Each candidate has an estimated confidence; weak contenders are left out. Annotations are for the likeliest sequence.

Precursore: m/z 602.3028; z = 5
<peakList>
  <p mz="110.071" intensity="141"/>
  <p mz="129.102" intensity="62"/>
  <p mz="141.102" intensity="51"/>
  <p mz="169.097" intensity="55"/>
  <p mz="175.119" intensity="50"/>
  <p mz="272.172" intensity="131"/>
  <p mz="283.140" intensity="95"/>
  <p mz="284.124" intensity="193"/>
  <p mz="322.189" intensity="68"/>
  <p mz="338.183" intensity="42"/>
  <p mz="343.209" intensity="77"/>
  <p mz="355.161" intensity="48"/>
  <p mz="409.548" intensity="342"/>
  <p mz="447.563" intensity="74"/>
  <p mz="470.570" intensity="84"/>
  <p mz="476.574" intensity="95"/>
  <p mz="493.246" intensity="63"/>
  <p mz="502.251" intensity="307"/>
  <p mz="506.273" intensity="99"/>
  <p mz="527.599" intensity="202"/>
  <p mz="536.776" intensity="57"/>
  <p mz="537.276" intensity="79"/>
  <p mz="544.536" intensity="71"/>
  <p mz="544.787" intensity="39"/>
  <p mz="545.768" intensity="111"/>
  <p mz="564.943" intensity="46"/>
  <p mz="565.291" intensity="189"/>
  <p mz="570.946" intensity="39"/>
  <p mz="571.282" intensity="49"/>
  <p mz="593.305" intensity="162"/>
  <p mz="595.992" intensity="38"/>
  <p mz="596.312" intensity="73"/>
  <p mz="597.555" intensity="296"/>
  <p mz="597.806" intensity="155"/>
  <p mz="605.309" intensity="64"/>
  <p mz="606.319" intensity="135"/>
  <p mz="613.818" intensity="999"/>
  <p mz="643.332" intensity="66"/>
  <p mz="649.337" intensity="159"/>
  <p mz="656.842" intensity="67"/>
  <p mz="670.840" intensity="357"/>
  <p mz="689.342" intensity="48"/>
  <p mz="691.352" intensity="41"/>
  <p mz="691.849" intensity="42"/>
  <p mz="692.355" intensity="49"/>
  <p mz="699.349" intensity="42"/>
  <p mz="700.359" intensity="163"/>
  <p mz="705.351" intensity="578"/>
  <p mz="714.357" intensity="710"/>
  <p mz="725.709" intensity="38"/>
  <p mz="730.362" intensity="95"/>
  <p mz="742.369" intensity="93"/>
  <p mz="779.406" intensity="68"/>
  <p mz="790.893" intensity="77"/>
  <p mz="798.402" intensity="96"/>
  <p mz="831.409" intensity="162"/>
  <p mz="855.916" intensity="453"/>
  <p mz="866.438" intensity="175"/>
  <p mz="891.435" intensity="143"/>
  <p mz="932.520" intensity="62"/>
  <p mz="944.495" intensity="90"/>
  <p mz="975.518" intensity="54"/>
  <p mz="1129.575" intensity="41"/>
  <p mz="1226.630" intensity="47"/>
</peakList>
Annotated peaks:
immonium H 110.07
internal PA-CO 141.10
internal PA 169.10
y(1) 175.12
y(2) 272.17
internal PGQ 283.14
internal PAD 284.12
y(3) 343.21
internal PADA 355.16
y(11)^3 409.55
b(11)^3 447.56
b(12)^3 476.57
y(4) 506.27
y(15)^3 527.60
y(9)^2 536.78
y(10)^2 565.29
b(15)^3 570.95
b(15)^3 isotope 571.28
b(10)-NH3^2 597.81
y(11)-NH3^2 605.31
b(10)^2 606.32
y(11)^2 613.82
b(5) 643.33
y(12)^2 649.34
b(11)^2 670.84
b(12)-H2O^2 705.35
b(12)^2 714.36
y(6) 730.36
y(14)^2 742.37
y(15)^2 790.89
b(14)^2 798.40
y(7) 831.41
b(15)^2 855.92
b(16)^2 891.44
y(8) 944.50
y(10) 1129.58
y(11) 1226.63
Candidates, best first: {"RKPSC[Propionamide]RPVSEESPADAPGQLTSHYAPR": "65%"}
Measured neutral mass: 3006.478 Da

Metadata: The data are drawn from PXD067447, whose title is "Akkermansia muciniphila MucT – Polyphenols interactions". The sample analysed here came from Akkermansia muciniphila ATCC BAA-835. Recorded for this sample: strain: MucT (ATCC BAA-835); material: cells; medium: basal medium; treatment: vehicle control; time: 21 h. Digestion protease: trypsin. Note that the data were acquired on Orbitrap Exploris 480 with HCD fragmentation.